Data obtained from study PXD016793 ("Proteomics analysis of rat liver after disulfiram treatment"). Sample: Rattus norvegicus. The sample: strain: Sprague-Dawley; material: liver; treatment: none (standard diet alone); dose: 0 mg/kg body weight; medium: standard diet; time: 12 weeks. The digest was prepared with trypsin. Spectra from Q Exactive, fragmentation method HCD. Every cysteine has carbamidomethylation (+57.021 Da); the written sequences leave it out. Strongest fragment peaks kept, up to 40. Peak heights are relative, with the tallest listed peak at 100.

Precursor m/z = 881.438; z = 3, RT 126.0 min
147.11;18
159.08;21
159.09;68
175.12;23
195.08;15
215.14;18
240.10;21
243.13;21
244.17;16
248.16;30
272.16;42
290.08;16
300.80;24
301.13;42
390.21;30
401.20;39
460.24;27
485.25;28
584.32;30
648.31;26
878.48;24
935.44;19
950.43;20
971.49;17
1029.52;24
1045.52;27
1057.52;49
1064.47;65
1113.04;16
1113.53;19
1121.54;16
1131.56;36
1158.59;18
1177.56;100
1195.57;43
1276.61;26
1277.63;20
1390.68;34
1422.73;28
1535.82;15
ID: TGLEQGN[+0.9840]DAGYLAESEKFGELALTK (prob. 80%); alternatively TGLEQGNDAGYLAESEKFGELALTK at M+1 (prob. 5%)
The extra dalton could be deamidation or an isotope peak.
Organism: Rattus norvegicus | Precursor neutral mass: 2641.292 Da
Peak assignments for the first candidate:
147.11;18 = y1
159.08;21 = b2
159.09;68 = none
175.12;23 = none
195.08;15 = none
215.14;18 = none
240.10;21 = none
243.13;21 = none
244.17;16 = a3
248.16;30 = y2
272.16;42 = b3
290.08;16 = none
300.80;24 = none
301.13;42 = none
390.21;30 = none
401.20;39 = b4
460.24;27 = none
485.25;28 = none
584.32;30 = none
648.31;26 = none
878.48;24 = y8
935.44;19 = none
950.43;20 = none
971.49;17 = y18++
1029.52;24 = none
1045.52;27 = none
1057.52;49 = y20++
1064.47;65 = none
1113.04;16 = y21-NH3++
1113.53;19 = none
1121.54;16 = y21++
1131.56;36 = none
1158.59;18 = none
1177.56;100 = y22-NH3++
1195.57;43 = none
1276.61;26 = none
1277.63;20 = none
1390.68;34 = none
1422.73;28 = y13
1535.82;15 = y14